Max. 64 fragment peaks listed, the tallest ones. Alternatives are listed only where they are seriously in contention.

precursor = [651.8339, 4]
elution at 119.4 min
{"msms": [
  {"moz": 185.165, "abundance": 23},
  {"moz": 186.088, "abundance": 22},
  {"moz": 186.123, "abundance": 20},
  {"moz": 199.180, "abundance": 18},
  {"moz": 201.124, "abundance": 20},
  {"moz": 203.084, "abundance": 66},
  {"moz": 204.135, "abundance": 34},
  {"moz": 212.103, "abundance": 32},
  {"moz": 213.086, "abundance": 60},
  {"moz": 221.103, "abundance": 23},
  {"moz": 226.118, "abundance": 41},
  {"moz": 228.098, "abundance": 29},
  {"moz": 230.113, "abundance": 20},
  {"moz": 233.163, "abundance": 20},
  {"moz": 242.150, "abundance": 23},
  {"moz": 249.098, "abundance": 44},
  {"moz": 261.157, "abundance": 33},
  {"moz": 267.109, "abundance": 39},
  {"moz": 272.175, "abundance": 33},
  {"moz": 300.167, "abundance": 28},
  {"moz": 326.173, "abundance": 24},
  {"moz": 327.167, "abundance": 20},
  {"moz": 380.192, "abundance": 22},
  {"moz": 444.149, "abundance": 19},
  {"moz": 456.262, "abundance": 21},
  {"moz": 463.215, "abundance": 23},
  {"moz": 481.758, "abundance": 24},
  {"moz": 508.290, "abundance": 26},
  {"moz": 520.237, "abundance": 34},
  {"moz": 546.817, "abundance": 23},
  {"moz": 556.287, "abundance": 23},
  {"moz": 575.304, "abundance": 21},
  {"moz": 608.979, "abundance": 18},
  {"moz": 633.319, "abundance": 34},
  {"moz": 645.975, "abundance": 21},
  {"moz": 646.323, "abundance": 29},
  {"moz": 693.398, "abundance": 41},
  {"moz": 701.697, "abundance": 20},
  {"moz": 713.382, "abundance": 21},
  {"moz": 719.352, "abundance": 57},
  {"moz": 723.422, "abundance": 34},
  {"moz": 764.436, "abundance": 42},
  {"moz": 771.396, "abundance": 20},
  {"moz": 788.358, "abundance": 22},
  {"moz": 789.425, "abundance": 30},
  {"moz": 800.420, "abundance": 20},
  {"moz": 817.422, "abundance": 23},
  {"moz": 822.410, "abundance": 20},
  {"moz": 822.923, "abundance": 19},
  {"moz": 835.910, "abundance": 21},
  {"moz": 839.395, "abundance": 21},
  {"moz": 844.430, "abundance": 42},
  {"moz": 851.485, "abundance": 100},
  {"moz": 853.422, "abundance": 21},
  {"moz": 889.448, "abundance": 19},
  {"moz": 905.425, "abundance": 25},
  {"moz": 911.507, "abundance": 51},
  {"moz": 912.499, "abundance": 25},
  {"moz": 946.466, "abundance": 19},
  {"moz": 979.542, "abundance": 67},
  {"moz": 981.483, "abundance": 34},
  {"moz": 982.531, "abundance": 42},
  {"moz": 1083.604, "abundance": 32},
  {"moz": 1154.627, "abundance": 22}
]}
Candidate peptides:
  AMLWLQNNHGADVATAFAK(cam)AVYR - possible, 40%
Ion assignments:
  508.29 y4
  693.40 y5
  764.44 y6
  911.51 y7
  456.26 y7 2+
  982.53 y8
  1083.60 y9
  1154.63 y10
  817.42 y15 2+
  701.70 y19 3+
  203.08 b2

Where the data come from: Organism of origin: Cupriavidus metallidurans CH34. Conditions of this sample: medium: Tris-buffered mineral salt medium with sodium gluconate. Enzymatic digestion was performed using trypsin. Acquired on Orbitrap Exploris 480 with HCD.